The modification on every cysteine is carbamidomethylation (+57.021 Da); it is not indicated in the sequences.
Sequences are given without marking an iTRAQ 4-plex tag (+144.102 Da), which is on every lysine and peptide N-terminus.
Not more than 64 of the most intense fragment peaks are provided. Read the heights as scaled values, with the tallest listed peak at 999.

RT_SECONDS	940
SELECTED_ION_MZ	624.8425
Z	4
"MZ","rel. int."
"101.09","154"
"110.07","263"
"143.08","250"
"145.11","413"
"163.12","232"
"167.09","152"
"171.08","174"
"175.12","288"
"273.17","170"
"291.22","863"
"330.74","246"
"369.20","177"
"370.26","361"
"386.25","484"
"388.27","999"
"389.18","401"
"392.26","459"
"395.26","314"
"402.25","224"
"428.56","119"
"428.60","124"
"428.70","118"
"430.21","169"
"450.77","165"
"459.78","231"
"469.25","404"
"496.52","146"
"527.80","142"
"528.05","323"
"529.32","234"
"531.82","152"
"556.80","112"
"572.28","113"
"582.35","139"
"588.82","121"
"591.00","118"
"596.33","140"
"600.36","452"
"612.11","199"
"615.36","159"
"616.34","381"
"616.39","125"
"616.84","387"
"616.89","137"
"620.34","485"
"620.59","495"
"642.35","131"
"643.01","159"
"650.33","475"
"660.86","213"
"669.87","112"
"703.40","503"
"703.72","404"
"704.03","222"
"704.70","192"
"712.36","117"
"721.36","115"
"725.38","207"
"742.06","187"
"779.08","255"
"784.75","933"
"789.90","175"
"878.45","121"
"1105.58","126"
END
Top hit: EDKEKEEEEEEKPK (prob. 90%)
Chemical formula: C93[13C]15H178N23[15N]5O38; Monoisotopic mass: 2495.3212 Da; Precursor mass error: +7.9 ppm; Share of listed intensity explained: 39%; Observed mass: 2495.341 Da; Residues whose order the peaks leave open: E1-D2, K3-K5
Ions assigned:
* 291.22 = y1
* 330.74 = y3²⁺
* 370.26 = y2-H2O
* 386.25 = y4-H2O²⁺
* 388.27 = y2
* 389.18 = b2
* 395.26 = y4²⁺
* 450.77 = y5-H2O²⁺
* 459.78 = y5²⁺
* 527.80 = y12⁴⁺
* 528.05 = y12⁴⁺+i
* 531.82 = b5²⁺
* 620.34 = precursor-H2O⁴⁺
* 620.59 = precursor-NH3⁴⁺
* 660.86 = b7²⁺
* 703.40 = y12³⁺
* 725.38 = b8²⁺
* 789.90 = b9²⁺

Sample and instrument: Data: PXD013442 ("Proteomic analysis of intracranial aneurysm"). The sample analysed here came from Homo sapiens. The sample: material: brain vessel tissue; groups in itraq mix: control and three intracranial aneurysm subgroups (pooled). Enzymatic digestion was performed using trypsin. How were the spectra acquired? On LTQ Orbitrap, using HCD.